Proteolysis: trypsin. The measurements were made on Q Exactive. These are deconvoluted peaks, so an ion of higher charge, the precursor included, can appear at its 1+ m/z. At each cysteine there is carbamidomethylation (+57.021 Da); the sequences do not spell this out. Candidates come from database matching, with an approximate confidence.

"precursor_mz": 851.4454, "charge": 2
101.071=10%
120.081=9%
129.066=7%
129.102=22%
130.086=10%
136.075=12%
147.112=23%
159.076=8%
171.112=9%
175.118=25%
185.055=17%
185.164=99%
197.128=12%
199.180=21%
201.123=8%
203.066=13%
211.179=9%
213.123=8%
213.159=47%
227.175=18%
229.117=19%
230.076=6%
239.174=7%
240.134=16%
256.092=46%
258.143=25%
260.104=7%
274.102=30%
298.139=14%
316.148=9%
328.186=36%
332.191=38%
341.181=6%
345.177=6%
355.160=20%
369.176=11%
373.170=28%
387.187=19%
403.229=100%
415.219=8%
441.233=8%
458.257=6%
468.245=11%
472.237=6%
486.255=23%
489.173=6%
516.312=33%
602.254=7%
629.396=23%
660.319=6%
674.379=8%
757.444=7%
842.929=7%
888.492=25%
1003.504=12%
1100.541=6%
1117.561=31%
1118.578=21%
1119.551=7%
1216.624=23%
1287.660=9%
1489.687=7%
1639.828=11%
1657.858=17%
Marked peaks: 147.112: y1 | 332.191: y3 | 403.229: y4 | 516.312: y5 | 629.396: y6 | 757.444: y7 | 888.492: y8 | 1117.561: y10 | 1216.624: y11 | 1287.660: y12 | 213.159: b2 | 328.186: b3 | 415.219: b4 | 486.255: b5 | 129.102: y1-18 | 130.086: y1-17 | 258.143: y2-17 | 1100.541: y10-17 | 468.245: b5-18 | 185.164: a2 | 458.257: a5 | 842.929: p-17^2 | 129.066: AG internal | 159.076: SA internal | 171.112: AV internal | 185.055: DS-18 internal | 199.180: LI-28 internal | 201.123: LD-28 internal | 203.066: DS internal | 227.175: LI internal | 229.117: LD internal | 230.076: ND internal | 256.092: DSA-18 internal | 260.104: MQ internal | 274.102: DSA internal | 298.139: LDS-18 internal | 316.148: LDS internal | 373.170: DSAV internal | 387.187: LDSA internal | 489.173: NDMQ internal | 101.071: Imm-Q
Candidate: VLDSAVNDMQLIAGQK
How sure: confident
Modified residues: none | Formula: C72H124N20O25S | Calculated mass: 1700.8767 Da | Precursor error: -0.3 ppm | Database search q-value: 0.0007